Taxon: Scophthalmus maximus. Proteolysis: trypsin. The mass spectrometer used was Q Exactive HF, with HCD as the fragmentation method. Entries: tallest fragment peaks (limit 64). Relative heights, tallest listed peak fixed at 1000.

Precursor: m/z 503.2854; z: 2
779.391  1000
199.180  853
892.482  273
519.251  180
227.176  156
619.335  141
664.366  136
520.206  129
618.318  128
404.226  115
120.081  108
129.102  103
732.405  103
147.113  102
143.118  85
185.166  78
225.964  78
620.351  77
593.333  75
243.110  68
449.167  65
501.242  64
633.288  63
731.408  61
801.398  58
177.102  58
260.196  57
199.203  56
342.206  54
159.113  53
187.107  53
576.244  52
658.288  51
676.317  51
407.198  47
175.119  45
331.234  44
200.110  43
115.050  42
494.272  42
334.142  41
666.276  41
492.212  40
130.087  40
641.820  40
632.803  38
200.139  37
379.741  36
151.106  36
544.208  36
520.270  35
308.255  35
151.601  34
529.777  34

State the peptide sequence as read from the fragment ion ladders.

The precursor's neutral mass is 1004.556 Da, given m/z 503.2854 and charge 2+.

y series | from C-terminus | start H2O + H+ (19.018):
y1 147.113: +128.095 = K
y2 260.196: +113.083 = L/I
y3 331.234: +71.038 = A
y5 593.333: +262.099 = possibly D + F, or M + M
y6 664.366: +71.033 = A
y7 779.391: +115.025 = D
y8 892.482: +113.091 = L/I
Delta mass, final y ion to intact peptide (MH+): 113.08 = L/I

The b series is read from the N-terminus and starts from a proton (1.007):
b2 227.176: +226.169 = perhaps L/I + L/I
b3 342.206: +115.030 = D

Putting the steps together: LLDA[262.099]ALK. This is not a full sequence. Leu and Ile weigh the same, so both are written L.

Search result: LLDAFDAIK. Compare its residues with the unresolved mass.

- FD: calculated 262.095, observed 262.099
The peptide's calculated mass is 1004.554 Da.

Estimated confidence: 99%
Fragment assignments:
m/z 147.113: y1
m/z 260.196: y2
m/z 331.234: y3
m/z 593.333: y5
m/z 664.366: y6
m/z 779.391: y7
m/z 892.482: y8
m/z 227.176: b2
m/z 342.206: b3
m/z 129.102: y1-H2O
m/z 130.087: y1-NH3
m/z 199.180: a2
m/z 494.272: parent-H2O^2
m/z 334.142: internal DAF
m/z 449.167: internal DAFD
m/z 120.081: Imm-F
Probable second peptide in the scan: NQAFDVVLVDTAGR (3+), giving y1 175.119, b2 243.110, y4 404.226, y5 519.251, b5 576.244, y6 618.318, y7 731.408